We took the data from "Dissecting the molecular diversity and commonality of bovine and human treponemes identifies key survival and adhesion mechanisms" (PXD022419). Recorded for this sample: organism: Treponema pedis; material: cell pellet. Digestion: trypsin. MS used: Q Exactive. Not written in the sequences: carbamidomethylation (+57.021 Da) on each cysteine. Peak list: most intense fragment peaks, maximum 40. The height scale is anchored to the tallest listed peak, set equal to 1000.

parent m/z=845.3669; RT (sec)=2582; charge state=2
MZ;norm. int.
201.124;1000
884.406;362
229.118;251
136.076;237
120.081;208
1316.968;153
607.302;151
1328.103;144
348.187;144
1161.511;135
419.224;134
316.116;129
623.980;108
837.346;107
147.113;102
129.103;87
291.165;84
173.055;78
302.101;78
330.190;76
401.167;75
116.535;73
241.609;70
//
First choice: DLDGEEFYNSTAGGSK - 99%
PTMs: none
Elemental formula: C71H104N18O30
Theoretical neutral mass: 1688.7166 Da
Precursor mass error: +1.6 ppm
Bond coverage: 8 of 15
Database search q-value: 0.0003
Protein match: 76K protein (TPE_0631, S5ZKQ0)
Protein positions: 189-204
Order not shown by the fragments: D1-L2, D3-G4, E5-F7, Y8-N9, S10-T11, G14-S15
Fragment assignments:
147.113  y1
291.165  y3
348.187  y4
419.224  y5
607.302  y7
884.406  y9
229.118  b2
401.167  b4
129.103  y1-H2O
201.124  a2
173.055  internal DG
316.116  internal GEE
120.081  imm F
136.076  imm Y